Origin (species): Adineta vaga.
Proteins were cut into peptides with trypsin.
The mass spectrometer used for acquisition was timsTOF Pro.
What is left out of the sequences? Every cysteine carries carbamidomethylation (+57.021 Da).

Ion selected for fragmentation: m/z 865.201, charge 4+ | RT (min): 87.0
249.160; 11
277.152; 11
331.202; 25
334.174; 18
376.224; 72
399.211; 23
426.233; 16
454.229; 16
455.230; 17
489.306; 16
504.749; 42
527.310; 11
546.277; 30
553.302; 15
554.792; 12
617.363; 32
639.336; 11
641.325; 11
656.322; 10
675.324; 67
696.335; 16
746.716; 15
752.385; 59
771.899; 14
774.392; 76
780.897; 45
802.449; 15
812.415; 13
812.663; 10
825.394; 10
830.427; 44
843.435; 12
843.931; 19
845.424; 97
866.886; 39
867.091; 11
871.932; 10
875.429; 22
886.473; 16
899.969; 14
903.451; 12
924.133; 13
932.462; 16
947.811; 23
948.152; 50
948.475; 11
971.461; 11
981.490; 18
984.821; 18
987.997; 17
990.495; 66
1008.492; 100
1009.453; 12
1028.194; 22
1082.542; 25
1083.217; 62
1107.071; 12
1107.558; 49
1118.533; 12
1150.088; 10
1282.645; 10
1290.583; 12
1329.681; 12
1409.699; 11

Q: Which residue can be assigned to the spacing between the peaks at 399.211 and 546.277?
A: Gap of 147.066 observed, consistent with residue mass 147.068 for phenylalanine (F).

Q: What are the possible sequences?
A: VLYLGAANGTTVSHVSDIVGPEGLVYAVEFSHR
Est. probability: 99%

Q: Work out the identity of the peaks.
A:
249.160  int. LY-CO
277.152  int. LY
334.174  int. YLG
376.224  b3
399.211  y3
489.306  b4
504.749  y8(2+)
546.277  y4
617.363  b6
639.336  y11(2+)
675.324  y5
752.385  y13(2+)
771.899  y14-H2O(2+)
774.392  y6
780.897  y14(2+)
802.449  b8
830.427  y15(2+)
843.435  b17(2+)
843.931  b17(2+) 13C
845.424  y7
899.969  b18(2+)
924.133  y26(3+)
947.811  y27(3+)
948.152  y27(3+) 13C
987.997  y18(2+)
990.495  y29(3+)
1008.492  y8
1028.194  y30(3+)
1082.542  y31(3+)
1107.558  y9